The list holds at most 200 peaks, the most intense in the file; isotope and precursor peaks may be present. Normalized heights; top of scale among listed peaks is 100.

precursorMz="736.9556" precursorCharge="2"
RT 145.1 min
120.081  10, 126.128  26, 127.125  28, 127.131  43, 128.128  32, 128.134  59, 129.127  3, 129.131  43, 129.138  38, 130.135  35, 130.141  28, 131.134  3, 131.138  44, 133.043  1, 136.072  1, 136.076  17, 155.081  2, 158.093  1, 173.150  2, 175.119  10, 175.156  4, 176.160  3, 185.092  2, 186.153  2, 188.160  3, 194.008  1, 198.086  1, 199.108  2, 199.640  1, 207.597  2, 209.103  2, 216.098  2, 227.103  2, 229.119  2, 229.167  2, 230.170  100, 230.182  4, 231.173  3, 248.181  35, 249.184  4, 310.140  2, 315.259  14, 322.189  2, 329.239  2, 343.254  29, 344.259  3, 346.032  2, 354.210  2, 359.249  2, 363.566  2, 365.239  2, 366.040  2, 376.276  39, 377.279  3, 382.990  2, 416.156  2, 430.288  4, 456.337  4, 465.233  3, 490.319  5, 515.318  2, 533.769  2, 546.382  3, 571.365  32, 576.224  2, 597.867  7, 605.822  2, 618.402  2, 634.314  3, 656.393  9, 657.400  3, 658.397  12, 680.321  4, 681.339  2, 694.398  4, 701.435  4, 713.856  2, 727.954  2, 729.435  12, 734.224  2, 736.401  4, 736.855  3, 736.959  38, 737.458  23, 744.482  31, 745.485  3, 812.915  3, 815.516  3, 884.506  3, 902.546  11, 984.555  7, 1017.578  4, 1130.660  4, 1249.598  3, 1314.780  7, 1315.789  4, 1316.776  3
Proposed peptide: [TMT6plex]-ILDSAPTGIK[TMT6plex]
Chance of being right: 99%
Alternatives: n/a
Calculated monoisotopic mass: 1471.9016 Da
Precursor mass error: -3.3 ppm
Backbone bonds with an ion: 8 of 9
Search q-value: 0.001
Organism: Homo sapiens
Observed mass: 1471.897 Da
Order not shown by the fragments: P6-T7
Interpreted peaks:
126.128 → reporter ion
127.125 → reporter ion
127.131 → reporter ion
128.128 → reporter ion
128.134 → reporter ion
129.127 → reporter ion
129.131 → reporter ion
129.138 → reporter ion
130.135 → reporter ion
130.141 → reporter ion
131.134 → reporter ion
131.138 → reporter ion
230.170 → tag ion
231.173 → tag ion 13C
315.259 → a(1)
343.254 → b(1)
344.259 → b(1) 13C
359.249 → y(1)-17
376.276 → y(1)
377.279 → y(1) 13C
456.337 → b(2)
546.382 → y(3)
571.365 → b(3)
658.397 → b(4)
701.435 → a(5)
727.954 → prec-18^2
729.435 → b(5)
736.959 → prec^2
737.458 → prec^2 13C
744.482 → y(5)
745.485 → y(5) 13C
815.516 → y(6)
902.546 → y(7)
984.555 → b(8)
1017.578 → y(8)
1130.660 → y(9)

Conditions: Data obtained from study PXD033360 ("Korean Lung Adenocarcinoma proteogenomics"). The material is from Homo sapiens. Recorded for this sample: material: lung tissue; clinical group: never-smoker lung adenocarcinoma without EGFR or ALK alteration; extract: tryptic peptides, high-pH reversed-phase fraction, global proteome; fraction: 11. The protease here was trypsin. Measured on Q Exactive (HCD).